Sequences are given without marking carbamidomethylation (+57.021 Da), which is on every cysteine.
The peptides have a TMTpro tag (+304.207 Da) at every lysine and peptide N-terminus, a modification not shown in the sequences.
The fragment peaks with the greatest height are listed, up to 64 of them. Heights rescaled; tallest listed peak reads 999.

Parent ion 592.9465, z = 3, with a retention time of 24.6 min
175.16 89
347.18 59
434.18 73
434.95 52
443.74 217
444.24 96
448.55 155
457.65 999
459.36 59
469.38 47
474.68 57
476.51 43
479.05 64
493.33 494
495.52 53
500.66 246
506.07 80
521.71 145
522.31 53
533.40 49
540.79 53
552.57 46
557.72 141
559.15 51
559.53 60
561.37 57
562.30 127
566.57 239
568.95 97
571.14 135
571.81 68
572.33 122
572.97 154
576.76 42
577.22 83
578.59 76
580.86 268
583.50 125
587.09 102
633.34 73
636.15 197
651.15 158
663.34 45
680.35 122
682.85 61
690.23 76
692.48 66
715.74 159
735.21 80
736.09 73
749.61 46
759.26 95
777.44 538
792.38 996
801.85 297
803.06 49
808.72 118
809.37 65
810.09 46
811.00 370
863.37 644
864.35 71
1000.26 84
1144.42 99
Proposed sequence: EQAGSHAGVCEGDR
ID confidence: high, 99%
Chemical formula: C64[13C]7H114N22[15N]2O27S
Error: -0.3 ppm
Bond coverage: 12 of 13
From protein: Isoform 2 of SH2B adapter protein 1 (Sh2b1, Q91ZM2-2)
Residues whose order the peaks leave open: G12-D13
Fragment assignments: 457.65: b6++; 792.38: y7+; 863.37: y8+; 777.44: b5+; 493.33: b7++; 801.85: b13++; 500.66: y9++; 636.15: y5+; 715.74: b11++; 651.15: b10++; 448.55: y13+++; 572.97: y11++; 521.71: b8++; 571.14: b9++; 562.30: b2+; 587.09: precursor-H2O+++; 1144.42: y11+; 175.16: y1+; 690.23: b4+; 434.18: b1+; 633.34: b3+; 864.35: y8+ M+1; 347.18: y3+; 663.34: y13-H2O++

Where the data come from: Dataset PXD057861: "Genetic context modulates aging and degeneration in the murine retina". The biological material was derived from Mus musculus. Half retinas extracted in methanol:acetonitrile:water, protein pellets resolubilized, reduced, alkylated, trypsin digested, C18 cleaned, TMTpro 16-plex labelled with pooled carrier; nanoLC 180 min on Orbitrap Eclipse with FAIMS, SPS MS3 real-time search, positive mode. Experimental condition: material: retina; mixed conditions: nine mouse strains at 4, 12 and 18 months, both sexes, plus pooled carrier channel. Proteolysis was carried out with trypsin. Fragmentation was carried out by CID, with Orbitrap Eclipse as the instrument. Fragment masses are of low resolution, good to about 0.5 m/z.